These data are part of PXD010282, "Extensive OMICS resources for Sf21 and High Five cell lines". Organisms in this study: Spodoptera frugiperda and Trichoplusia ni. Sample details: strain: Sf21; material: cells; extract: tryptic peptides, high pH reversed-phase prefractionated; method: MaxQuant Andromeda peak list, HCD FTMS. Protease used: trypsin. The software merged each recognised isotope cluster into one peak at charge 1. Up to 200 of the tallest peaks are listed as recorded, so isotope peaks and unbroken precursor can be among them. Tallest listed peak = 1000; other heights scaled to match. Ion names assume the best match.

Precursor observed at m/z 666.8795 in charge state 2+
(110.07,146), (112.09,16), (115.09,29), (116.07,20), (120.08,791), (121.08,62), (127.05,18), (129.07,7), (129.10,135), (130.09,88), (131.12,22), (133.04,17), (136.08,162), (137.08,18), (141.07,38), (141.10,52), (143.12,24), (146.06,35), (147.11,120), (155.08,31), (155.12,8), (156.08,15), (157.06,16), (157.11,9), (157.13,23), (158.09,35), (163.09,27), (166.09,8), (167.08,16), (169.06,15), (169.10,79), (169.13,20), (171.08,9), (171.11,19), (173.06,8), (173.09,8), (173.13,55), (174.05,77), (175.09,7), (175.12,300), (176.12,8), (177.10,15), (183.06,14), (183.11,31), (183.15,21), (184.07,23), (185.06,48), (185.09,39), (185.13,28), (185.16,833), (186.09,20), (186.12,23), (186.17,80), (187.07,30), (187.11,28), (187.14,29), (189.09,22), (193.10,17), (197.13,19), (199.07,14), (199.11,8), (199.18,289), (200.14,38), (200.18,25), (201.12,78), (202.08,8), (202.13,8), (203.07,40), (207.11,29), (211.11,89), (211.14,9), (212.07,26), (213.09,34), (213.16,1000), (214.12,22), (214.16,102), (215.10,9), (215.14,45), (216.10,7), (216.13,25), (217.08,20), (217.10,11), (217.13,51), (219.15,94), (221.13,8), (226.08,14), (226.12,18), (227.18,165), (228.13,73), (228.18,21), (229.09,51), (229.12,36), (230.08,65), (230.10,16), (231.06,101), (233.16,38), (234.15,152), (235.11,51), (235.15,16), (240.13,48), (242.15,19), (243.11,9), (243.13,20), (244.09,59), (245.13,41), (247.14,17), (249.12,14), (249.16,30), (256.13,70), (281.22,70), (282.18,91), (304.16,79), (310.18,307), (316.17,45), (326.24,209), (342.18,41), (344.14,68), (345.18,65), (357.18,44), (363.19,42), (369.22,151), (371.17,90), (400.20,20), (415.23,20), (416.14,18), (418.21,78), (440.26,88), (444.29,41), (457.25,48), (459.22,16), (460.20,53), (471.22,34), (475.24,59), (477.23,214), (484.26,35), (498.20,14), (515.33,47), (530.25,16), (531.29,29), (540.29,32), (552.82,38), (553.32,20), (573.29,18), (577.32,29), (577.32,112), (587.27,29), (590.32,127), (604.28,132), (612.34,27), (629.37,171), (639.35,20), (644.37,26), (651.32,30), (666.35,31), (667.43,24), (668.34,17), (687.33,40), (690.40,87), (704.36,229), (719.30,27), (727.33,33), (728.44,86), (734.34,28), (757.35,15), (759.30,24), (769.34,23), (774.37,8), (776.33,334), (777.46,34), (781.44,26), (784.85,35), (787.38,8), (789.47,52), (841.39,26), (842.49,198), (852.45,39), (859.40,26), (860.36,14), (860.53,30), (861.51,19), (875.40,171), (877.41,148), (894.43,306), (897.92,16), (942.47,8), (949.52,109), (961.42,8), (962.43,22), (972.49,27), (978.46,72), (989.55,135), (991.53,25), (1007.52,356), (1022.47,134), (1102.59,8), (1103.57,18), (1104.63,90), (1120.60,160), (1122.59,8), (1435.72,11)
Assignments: 147.11 y1+, 234.15 y2+, 363.19 y3+, 477.23 y4+, 590.32 y5+, 704.36 y6+, 894.43 y7+, 1007.52 y8+, 1120.60 y9+, 213.16 b2+, 326.24 b3+, 129.10 y1-H2O+, 130.09 y1-NH3+, 216.13 y2-H2O+, 345.18 y3-H2O+, 459.22 y4-H2O+, 460.20 y4-NH3+, 573.29 y5-NH3+, 687.33 y6-NH3+, 877.41 y7-NH3+, 1102.59 y9-H2O+, 1103.57 y9-NH3+, 185.16 a2+, 342.18 internal NLN, 357.18 internal LNE, 418.21 internal LW(kyn)N, 471.22 internal NLNE, 531.29 internal ILW(kyn)N, 186.17 a2+ 13C, 214.16 b2+ 13C, 235.15 y2+ 13C
Match: VLILW(kyn)NLNESK
Certainty: 90%
Theoretical neutral mass: 1331.7449 Da | Stretches of unproven order: V1-L2